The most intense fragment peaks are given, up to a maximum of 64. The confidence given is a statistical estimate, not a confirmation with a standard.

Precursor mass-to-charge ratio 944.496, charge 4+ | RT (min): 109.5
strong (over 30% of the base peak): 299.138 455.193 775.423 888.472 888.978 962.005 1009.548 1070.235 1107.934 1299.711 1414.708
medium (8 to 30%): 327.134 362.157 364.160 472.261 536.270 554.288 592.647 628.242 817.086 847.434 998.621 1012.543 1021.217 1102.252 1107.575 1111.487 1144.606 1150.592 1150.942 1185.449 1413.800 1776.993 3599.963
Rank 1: YYQLFLDSLRDPNKVFPEHIGEDVLRPAMLAK
Posterior probability: 0.90
Theoretical neutral mass: 3773.9603 Da
Explained intensity: 55%
Protein match: KIF-binding protein (KIFBP, Q96EK5)
Organism: Homo sapiens
Precursor neutral mass: 3773.955 Da
Order not fixed by the main ion series: L4-D11, P12-V15, P17-E18, H19-I20, G21-D23, V24-K32
Labelled peaks: a2 (299.138), b3 (455.193), y17^2 (962.005), y12 (1299.711), y16^2+i (888.978), b11 (1414.708), y16^2 (888.472), y14^2 (775.423), b2 (327.134), y9 (998.621), y16^3 (592.647), internal-PEH (364.160)

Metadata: Species sampled: Homo sapiens. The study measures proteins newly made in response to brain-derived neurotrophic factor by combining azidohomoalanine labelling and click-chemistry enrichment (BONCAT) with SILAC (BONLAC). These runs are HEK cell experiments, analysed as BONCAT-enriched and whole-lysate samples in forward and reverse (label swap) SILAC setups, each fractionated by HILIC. Experimental condition: material: cultured cells; fraction: HILIC fraction 13. The proteins had been digested by trypsin. Fragmentation was done with HCD.